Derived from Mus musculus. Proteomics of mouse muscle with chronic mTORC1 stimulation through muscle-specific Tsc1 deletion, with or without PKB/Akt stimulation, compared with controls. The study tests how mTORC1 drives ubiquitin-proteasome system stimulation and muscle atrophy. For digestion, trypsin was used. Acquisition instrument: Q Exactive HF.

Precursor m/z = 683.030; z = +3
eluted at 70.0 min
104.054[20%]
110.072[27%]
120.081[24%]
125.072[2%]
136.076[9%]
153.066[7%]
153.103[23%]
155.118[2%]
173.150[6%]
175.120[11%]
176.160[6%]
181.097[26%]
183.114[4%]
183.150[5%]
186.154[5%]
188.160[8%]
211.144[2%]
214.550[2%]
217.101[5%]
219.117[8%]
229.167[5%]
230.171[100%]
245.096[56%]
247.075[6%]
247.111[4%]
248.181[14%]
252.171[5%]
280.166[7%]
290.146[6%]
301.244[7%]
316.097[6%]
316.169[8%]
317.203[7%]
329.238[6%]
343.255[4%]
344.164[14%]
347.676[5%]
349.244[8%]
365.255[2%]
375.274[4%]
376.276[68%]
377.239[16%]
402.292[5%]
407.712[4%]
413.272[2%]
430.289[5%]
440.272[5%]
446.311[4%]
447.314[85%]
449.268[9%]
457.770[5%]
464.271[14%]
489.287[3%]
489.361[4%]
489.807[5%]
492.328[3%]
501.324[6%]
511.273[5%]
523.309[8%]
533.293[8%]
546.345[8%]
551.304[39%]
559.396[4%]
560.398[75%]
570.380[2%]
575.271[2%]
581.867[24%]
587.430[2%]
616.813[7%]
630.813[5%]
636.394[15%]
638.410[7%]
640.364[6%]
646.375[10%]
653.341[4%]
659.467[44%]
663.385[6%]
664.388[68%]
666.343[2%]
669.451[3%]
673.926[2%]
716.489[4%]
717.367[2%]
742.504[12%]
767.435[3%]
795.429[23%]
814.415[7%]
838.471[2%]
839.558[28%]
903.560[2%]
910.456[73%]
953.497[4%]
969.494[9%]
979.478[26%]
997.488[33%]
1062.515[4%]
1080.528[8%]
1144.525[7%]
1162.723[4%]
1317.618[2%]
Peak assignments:
y1 +K[TMT6plex]	376.276
y2 +A	447.314
y3 +L	560.398
y4 +V	659.467
y6 +PM[Oxidation]	903.560
b1 +[TMT6plex]-F	377.239
b2 +S	464.271
b3 +S	551.304
b4 +L	664.388
b5 +M	795.429
b6 +D	910.456
b7 +S	997.488
b8 +M[Oxidation]	1144.525
y2-NH3	430.289
y5-CH4SO	742.504
y6-CH4SO	839.558
b3-H2O	533.293
b4-H2O	646.375
b7-H2O	979.478
b8-CH4SO	1080.528
a1	349.244
a3	523.309
a4	636.394
a5	767.435
a7	969.494
int M[Oxidation]P-CO	217.101
int M[Oxidation]V-CO	219.117
int M[Oxidation]P	245.096
int MD	247.075
int M[Oxidation]V	247.111
int PM[Oxidation]V	344.164
Imm-M	104.054
Imm-F	120.081
intact tag	230.171
Proposed peptides:
1) [TMT6plex]-FSSLMDSM[Oxidation]PM[Oxidation]VLAK[TMT6plex]	99%
Modified residues: a TMT 6/10/11-plex tag on the N-terminus, oxidation on M8, oxidation on M10 and a TMT 6/10/11-plex tag on K14; Molecular formula: C84[13C]8H153N17[15N]2O26S3; Bond coverage: 12 of 13; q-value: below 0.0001; Organism: Mus musculus; Measured neutral mass: 2046.068 Da